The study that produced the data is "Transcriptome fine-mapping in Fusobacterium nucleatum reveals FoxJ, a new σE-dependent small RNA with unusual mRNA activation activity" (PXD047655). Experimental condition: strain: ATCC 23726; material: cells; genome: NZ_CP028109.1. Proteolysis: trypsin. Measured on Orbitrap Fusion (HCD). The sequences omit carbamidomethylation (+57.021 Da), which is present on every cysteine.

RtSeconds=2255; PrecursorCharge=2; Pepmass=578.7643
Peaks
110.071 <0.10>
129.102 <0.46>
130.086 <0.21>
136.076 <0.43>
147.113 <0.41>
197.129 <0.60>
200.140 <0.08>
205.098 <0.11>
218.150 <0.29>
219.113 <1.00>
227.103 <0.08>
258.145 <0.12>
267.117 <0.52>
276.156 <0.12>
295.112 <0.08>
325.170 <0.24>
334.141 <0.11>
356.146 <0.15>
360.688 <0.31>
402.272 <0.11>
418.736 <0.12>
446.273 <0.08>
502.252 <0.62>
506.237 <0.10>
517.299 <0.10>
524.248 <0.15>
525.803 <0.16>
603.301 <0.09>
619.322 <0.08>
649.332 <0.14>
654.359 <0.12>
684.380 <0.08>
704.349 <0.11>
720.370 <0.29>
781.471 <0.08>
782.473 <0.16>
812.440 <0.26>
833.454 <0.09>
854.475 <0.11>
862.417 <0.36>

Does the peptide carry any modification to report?
No, none.

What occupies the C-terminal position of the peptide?
Lysine, K.

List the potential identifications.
{"YMSATTPEEK": "99%"}

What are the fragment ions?
129.102	y1-H2O+
130.086	y1-NH3+
136.076	imm Y
147.113	y1+
258.145	y2-H2O+
267.117	a2+
276.156	y2+
295.112	b2+
356.146	int PEE
502.252	y4+
603.301	y5+
704.349	y6+
862.417	y8+

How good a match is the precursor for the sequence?
Since the calculated m/z is 578.7632, the error works out to +1.9 ppm.

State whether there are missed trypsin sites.
The peptide contains none.

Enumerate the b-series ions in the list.
b2.

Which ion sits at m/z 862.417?
Identity of m/z 862.417: y8+ - the last 8 residues (SATTPEEK), charge 1+.